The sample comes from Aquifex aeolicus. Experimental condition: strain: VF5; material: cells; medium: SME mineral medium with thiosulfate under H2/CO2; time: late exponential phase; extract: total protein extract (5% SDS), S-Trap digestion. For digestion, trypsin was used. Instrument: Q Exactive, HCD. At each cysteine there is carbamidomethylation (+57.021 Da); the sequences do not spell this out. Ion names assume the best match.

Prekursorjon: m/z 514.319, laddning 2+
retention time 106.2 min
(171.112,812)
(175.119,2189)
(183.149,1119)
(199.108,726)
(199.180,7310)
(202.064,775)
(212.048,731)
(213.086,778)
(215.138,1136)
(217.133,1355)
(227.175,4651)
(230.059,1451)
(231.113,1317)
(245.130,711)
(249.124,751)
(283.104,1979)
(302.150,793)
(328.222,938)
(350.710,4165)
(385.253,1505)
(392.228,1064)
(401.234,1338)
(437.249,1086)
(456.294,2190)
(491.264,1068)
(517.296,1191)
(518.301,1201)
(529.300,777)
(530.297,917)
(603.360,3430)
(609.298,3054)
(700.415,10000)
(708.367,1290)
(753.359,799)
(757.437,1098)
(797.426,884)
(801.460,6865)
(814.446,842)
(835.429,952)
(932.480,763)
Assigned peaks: 175.119 y1 +R; 385.253 y3 +PI; 456.294 y4 +A; 603.360 y5 +F; 700.415 y6 +P; 350.710 y6++; 801.460 y7 +T; 401.234 y7++; 227.175 b2 +II; 328.222 b3 +T; 392.228 y7-H2O++; 199.180 a2; 171.112 int. TP-CO; 199.108 int. TP; 215.138 int. IT; 217.133 int. PF-CO; 245.130 int. PF
Sequences that fit: {"IITPFAPIR": 0.99}
Modified residues: none
Matched intensity: 66%
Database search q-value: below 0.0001
Protein match: Outer membrane protein assembly factor BamA (omp, O67326)
Location: 743-751
Taxon: Aquifex aeolicus
Observed mass: 1026.623 Da